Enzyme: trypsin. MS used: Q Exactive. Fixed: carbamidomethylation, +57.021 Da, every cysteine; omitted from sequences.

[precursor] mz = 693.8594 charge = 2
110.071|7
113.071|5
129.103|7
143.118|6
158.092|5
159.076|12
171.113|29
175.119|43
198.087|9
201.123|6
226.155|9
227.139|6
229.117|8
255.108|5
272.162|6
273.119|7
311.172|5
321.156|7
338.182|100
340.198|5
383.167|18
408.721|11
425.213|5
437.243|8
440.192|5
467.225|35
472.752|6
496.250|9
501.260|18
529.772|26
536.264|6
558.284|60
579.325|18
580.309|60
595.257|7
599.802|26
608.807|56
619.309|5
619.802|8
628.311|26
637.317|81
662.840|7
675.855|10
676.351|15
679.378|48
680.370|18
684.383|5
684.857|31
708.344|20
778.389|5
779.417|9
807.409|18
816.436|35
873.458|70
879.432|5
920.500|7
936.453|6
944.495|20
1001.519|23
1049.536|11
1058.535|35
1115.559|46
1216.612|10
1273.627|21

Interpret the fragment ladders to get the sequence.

The precursor is at m/z 693.8594, its charge is 2+, and its neutral mass is 1385.704 Da.

The y ladder begins at 19.018 (water plus a proton) and is read from the C-terminus:
y1 175.119: +156.101 = R
y2 338.182: +163.063 = Y
y3 467.225: +129.043 = E
y4 580.309: +113.084 = L/I
y5 679.378: +99.069 = V
y6 816.436: +137.058 = H
y7 873.458: +57.022 = G
y8 944.495: +71.037 = A
y9 1001.519: +57.024 = G
y10 1058.535: +57.016 = G
y11 1115.559: +57.024 = G
y12 1216.612: +101.053 = T
y13 1273.627: +57.015 = G
Subtracting the last y ion from MH+: 113.08 = L/I

The b ions, taken from the N-terminus, build up from a proton (1.007):
b2 171.113: +170.106 = a gap that may be A + V, or G + L/I (this step gives no order)
b3 272.162: +101.049 = T
b? 708.344: +436.182 = residues not identified by this step
b? 807.409: +99.065 = V
b? 920.500: +113.091 = L/I
b? 1049.536: +129.036 = E
Difference between MH+ less water and the last b ion: 319.16 = a gap that may be R + Y (this step gives no order)

It matches IGTGGGAGHVIEYR, which is 1385.705 Da by calculation. The masses do not tell L from I, so that choice is not read from the ladders.

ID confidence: secure, 99%
What each peak is:
| m/z | ion |
|---|---|
| 338.18 | y2 |
| 637.32 | y13(2+) |
| 873.46 | y7 |
| 580.31 | y4 |
| 558.28 | y11(2+) |
| 608.81 | y12(2+) |
| 679.38 | y5 |
| 1115.56 | y11 |
| 175.12 | y1 |
| 467.23 | y3 |
| 1058.54 | y10 |
| 816.44 | y6 |
| 684.86 | precursor-H2O(2+) |
| 171.11 | b2 |
| 599.80 | y12-H2O(2+) |
| 628.31 | y13-H2O(2+) |
| 529.77 | y10(2+) |
| 1001.52 | y9 |
| 1273.63 | y13 |
| 708.34 | b9 |
| 944.50 | y8 |
| 807.41 | b10 |
| 501.26 | y9(2+) |
| 159.08 | GT internal |
| 1049.54 | b12 |
| 1216.61 | y12 |
| 779.42 | a10 |
| 496.25 | b7-H2O |
| 920.50 | b11 |
| 110.07 | imm H |
| 321.16 | y2-NH3 |
| 273.12 | GTGG internal |
| 143.12 | a2 |
| 272.16 | b3 |
| 472.75 | y8(2+) |
| 425.21 | b6-H2O |
| 158.09 | y1-NH3 |
| 311.17 | b4-H2O |